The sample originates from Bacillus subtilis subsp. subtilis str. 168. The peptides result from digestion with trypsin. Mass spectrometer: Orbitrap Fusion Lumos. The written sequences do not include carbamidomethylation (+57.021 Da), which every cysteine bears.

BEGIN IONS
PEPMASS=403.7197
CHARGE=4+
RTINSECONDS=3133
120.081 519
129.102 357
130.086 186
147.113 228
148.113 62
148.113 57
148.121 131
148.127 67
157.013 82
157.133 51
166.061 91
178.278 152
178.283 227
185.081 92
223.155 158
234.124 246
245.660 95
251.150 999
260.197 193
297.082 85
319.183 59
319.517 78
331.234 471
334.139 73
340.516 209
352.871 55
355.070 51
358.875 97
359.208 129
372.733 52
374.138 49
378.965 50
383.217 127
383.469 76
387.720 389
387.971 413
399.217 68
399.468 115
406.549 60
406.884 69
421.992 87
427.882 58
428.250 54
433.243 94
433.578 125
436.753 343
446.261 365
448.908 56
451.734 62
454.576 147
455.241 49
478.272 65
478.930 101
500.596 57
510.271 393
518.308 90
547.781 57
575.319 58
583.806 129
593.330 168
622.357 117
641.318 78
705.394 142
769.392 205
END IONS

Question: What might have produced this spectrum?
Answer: LHPGLKPEM[+15.9949]FDALK
Assignment confidence: 99%

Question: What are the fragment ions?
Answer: 120.081 = imm. F | 129.102 = y1-H2O | 130.086 = y1-NH3 | 147.113 = y1 | 223.155 = a2 | 251.150 = b2 | 260.197 = y2 | 331.234 = y3 | 334.139 = internal FDA | 340.516 = b9+++ | 374.138 = internal PEM[+15.9949] | 387.720 = parent-CH4SO++++ | 387.971 = parent-CH4SO++++ isotope | 399.217 = parent-H2O++++ | 399.468 = parent-H2O++++ isotope | 427.882 = b11+++ | 428.250 = y4-H2O | 436.753 = b8++ | 446.261 = y4 | 454.576 = y12+++ | 510.271 = b9++ | 518.308 = b5 | 547.781 = y9++ | 575.319 = y5-H2O | 583.806 = b10++ | 593.330 = y5 | 622.357 = internal PGLKPE | 641.318 = b11++

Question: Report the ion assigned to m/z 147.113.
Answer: What appears at m/z 147.113 is y1, namely the last residue (K), charge 1+.

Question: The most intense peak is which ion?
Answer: m/z 251.150 = b2; the first 2 residues (LH), charge 1+.

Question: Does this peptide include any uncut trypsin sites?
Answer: No missed sites.